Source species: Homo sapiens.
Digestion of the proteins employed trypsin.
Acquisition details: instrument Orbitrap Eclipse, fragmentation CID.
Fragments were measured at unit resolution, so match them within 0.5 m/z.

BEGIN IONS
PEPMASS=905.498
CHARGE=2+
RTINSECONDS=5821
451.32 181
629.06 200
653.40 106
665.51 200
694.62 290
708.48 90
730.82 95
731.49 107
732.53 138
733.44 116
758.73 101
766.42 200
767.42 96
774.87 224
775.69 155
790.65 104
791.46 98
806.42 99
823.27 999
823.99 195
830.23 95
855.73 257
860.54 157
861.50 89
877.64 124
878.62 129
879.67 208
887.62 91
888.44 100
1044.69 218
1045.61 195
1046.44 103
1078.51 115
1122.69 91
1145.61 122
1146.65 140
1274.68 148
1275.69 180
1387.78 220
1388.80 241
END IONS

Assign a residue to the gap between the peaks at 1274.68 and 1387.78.
The step is 113.10; leucine or isoleucine (L/I) has residue mass 113.08 and matches it.

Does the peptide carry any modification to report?
Yes, as follows: a TMTpro tag on the N-terminus.

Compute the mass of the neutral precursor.
1808.981 Da, obtained as 2 × (m/z − 1.00728).

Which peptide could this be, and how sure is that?
#1 [TMTpro]-LQSVQALTEIQEF | 99%

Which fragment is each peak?
ion	m/z
y5	665.51
y6	766.42
y7	879.67
y9	1078.51
b4	732.53
b5	860.54
b7	1044.69
b8	1145.61
b9	1274.68
b10	1387.78
y6 isotope	767.42
b5 isotope	861.50

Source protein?
DNA-dependent protein kinase catalytic subunit (PRKDC, P78527), residues 3129 to 3141.

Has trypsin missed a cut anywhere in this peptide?
The peptide contains none.

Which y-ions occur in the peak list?
y5, y6, y7 and y9.